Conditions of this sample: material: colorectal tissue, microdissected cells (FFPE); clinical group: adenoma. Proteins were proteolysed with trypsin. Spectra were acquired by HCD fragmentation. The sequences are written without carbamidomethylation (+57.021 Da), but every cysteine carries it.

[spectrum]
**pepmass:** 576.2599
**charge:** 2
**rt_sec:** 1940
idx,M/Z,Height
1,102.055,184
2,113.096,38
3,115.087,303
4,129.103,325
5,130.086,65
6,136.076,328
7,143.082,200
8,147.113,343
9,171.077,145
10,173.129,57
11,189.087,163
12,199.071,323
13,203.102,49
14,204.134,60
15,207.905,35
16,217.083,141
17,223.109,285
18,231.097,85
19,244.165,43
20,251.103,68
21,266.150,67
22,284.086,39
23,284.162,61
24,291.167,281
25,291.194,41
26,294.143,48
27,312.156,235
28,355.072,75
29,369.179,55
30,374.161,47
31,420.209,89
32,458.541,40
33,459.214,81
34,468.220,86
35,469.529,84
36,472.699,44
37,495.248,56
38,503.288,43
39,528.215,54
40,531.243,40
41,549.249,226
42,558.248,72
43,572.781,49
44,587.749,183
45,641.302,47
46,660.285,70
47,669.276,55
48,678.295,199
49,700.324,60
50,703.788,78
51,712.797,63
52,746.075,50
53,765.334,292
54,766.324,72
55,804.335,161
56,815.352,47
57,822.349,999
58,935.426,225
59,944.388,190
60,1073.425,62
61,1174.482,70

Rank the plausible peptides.
ESLGSEEESGK
Reliability: firm

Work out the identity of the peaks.
147.113 y1, 204.134 y2, 291.167 y3, 420.209 y4, 549.249 y5, 678.295 y6, 765.334 y7, 822.349 y8, 935.426 y9, 468.220 y9++, 217.083 b2, 129.103 y1-H2O, 130.086 y1-NH3, 531.243 y5-H2O, 660.285 y6-H2O, 374.161 y7-H2O++, 804.335 y8-H2O, 459.214 y9-H2O++, 199.071 b2-H2O, 312.156 b3-H2O, 369.179 b4-H2O, 102.055 a1, 189.087 a2

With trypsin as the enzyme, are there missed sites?
It has none.

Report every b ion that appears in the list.
b2.

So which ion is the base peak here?
m/z 822.349 represents y8, namely the last 8 residues (GSEEESGK), charge 1+.

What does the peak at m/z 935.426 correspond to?
m/z 935.426, ion y9, the last 9 residues (LGSEEESGK), charge 1+.